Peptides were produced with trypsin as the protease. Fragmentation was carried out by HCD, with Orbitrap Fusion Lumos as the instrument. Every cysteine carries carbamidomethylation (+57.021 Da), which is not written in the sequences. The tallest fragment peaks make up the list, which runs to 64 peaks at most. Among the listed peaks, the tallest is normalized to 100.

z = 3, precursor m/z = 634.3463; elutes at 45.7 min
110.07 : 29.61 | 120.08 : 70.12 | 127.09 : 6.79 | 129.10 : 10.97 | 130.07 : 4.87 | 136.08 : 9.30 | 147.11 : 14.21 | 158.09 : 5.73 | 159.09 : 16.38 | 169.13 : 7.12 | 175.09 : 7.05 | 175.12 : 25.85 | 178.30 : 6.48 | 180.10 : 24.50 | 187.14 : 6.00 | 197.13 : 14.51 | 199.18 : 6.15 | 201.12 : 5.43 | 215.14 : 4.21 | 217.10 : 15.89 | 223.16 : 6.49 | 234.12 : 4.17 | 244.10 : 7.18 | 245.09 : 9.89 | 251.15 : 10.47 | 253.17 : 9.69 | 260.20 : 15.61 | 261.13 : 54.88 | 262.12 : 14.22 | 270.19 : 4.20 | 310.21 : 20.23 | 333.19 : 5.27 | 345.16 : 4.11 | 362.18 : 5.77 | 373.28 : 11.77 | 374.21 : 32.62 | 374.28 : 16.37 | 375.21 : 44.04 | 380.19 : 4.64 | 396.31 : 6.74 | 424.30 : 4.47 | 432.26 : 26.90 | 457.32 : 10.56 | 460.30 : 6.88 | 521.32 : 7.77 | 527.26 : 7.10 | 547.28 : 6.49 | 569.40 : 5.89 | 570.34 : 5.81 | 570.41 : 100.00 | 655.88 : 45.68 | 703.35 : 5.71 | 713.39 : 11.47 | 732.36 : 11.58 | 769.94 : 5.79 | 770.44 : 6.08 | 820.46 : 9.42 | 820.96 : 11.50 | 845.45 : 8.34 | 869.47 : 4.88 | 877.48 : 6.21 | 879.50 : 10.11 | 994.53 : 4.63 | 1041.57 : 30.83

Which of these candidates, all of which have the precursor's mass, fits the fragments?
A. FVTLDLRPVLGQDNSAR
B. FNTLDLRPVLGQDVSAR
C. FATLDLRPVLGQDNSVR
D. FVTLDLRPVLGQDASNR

The answer is B. A count of matched b and y ions gives 3 for A, 13 for B, 2 for C and 2 for D.

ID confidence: 0.99
Peaks accounted for: 120.08 is Imm-F, 158.09 is y1-NH3, 175.12 is y1, 234.12 is a2, 245.09 is b2-NH3, 262.12 is b2, 310.21 is PVL internal, 333.19 is y3, 345.16 is b3-H2O, 432.26 is y4, 547.28 is y5, 655.88 is y12²⁺, 713.39 is y13²⁺, 732.36 is y7, 769.94 is y14²⁺, 770.44 is y14²⁺ M+1, 820.46 is y15²⁺, 820.96 is y15²⁺ M+1, 845.45 is y8, 877.48 is y16²⁺, 1041.57 is y10